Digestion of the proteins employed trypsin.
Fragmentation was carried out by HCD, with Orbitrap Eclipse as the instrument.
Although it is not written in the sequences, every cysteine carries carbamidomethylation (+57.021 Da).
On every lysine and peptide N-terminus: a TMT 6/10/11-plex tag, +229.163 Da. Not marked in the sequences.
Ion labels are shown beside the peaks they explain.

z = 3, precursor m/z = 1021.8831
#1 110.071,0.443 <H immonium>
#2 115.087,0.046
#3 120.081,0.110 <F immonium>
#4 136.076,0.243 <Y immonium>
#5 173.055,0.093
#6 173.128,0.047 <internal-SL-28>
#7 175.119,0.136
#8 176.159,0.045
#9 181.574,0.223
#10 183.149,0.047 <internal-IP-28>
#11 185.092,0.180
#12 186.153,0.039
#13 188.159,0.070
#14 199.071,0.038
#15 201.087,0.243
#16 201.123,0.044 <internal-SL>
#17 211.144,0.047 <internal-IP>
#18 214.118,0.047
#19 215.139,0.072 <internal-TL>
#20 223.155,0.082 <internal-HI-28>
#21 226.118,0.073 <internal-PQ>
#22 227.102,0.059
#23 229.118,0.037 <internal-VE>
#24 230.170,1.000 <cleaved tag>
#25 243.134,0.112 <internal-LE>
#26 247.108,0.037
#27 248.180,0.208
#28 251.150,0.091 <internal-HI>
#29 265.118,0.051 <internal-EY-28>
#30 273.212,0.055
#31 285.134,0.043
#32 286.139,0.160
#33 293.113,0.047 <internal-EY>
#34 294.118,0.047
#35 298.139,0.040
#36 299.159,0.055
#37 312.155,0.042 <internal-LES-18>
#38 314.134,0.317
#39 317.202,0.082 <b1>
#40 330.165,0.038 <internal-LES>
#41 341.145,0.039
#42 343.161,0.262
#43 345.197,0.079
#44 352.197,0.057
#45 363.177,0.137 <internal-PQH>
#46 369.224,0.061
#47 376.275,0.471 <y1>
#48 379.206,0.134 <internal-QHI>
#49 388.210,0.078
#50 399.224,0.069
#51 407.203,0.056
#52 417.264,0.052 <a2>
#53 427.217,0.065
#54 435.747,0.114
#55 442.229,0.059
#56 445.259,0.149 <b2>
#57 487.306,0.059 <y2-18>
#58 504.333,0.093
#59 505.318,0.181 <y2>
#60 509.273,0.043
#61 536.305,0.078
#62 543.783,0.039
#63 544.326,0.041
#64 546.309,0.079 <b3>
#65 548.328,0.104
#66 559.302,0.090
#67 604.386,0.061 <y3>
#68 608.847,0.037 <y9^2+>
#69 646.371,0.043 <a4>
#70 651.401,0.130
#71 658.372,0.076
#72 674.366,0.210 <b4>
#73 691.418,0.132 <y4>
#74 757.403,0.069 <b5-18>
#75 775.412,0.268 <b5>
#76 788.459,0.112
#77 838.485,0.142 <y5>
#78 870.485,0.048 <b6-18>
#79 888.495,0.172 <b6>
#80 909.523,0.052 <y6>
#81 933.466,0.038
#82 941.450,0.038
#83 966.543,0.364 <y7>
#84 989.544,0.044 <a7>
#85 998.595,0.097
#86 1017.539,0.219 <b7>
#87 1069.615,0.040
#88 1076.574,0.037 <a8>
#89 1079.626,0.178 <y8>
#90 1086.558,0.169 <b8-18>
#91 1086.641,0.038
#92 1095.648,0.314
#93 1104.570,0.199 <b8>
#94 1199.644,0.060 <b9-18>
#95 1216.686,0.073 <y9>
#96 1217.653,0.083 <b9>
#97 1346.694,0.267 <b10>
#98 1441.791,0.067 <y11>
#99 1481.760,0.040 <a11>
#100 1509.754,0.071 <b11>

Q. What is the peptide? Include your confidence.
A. SQTQTLESLEYIPQHIGAFSVEK (0.99)

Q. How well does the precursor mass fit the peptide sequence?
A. The mass error is -1.8 ppm, as the calculated m/z is 1021.8849.

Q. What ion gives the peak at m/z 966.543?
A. At m/z 966.543: y7, corresponding to the last 7 residues (GAFSVEK), charge 1+.